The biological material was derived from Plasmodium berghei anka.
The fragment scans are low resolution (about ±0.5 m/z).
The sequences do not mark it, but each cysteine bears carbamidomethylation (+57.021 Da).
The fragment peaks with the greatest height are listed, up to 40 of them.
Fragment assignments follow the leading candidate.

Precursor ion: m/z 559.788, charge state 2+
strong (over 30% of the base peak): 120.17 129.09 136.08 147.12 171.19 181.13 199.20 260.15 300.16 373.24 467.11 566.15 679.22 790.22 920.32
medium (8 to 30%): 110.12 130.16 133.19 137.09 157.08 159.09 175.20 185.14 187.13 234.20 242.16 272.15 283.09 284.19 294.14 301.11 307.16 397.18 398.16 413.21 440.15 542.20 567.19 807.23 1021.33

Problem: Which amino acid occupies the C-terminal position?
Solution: K, that is, lysine.

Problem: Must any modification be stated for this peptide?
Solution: Negative.

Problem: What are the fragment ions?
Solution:
| m/z | ion |
|---|---|
| 147.12 | y1 |
| 307.16 | y2 |
| 467.11 | y3 |
| 566.15 | y4 |
| 679.22 | y5 |
| 807.23 | y6 |
| 920.32 | y7 |
| 1021.33 | y8 |
| 199.20 | b2 |
| 440.15 | b4 |
| 129.09 | y1-H2O |
| 181.13 | b2-H2O |
| 294.14 | b3-H2O |
| 171.19 | a2 |
| 284.19 | a3 |
| 567.19 | y4 iso1 |

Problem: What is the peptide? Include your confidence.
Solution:
* PTIQLVCCK (99%)

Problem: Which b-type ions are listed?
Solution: b2 and b4.

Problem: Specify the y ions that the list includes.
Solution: y1, y2, y3, y4, y5, y6, y7 and y8.